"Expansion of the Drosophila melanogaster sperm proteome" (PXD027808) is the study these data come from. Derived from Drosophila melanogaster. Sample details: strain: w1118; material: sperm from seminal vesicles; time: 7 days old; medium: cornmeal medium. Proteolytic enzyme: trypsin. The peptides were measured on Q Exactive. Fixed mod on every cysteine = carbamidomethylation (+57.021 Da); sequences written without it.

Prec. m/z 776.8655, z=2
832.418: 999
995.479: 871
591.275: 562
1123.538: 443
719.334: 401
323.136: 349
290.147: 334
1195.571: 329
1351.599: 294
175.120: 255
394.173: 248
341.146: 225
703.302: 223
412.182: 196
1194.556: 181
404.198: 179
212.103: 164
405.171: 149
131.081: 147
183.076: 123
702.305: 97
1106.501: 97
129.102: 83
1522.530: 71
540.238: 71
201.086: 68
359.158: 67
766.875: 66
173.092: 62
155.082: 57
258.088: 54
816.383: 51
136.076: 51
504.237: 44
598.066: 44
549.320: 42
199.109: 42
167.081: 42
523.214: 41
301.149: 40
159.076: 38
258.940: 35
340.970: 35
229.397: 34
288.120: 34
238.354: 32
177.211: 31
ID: EAGTAQYLQSVDDR [99%]
Modified residues: none | Precursor mass error: -0.0 ppm | Bonds covered: 11 of 13 | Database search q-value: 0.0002 | Observed mass: 1551.716 Da | Stretches of unproven order: E1-A2, G3-T4
Fragment ions: {"175.12": "y(1)+", "290.15": "y(2)+", "405.17": "y(3)+", "504.24": "y(4)+", "591.28": "y(5)+", "719.33": "y(6)+", "832.42": "y(7)+", "995.48": "y(8)+", "1123.54": "y(9)+", "1194.56": "y(10)+", "201.09": "b(2)+", "359.16": "b(4)+", "702.31": "y(6)-NH3+", "1106.50": "y(9)-NH3+", "183.08": "b(2)-H2O+", "341.15": "b(4)-H2O+", "412.18": "b(5)-H2O+", "540.24": "b(6)-H2O+", "703.30": "b(7)-H2O+", "816.38": "b(8)-H2O+", "173.09": "a(2)+", "131.08": "GT-CO internal", "159.08": "GT internal", "301.15": "TAQ internal", "136.08": "Imm-Y"}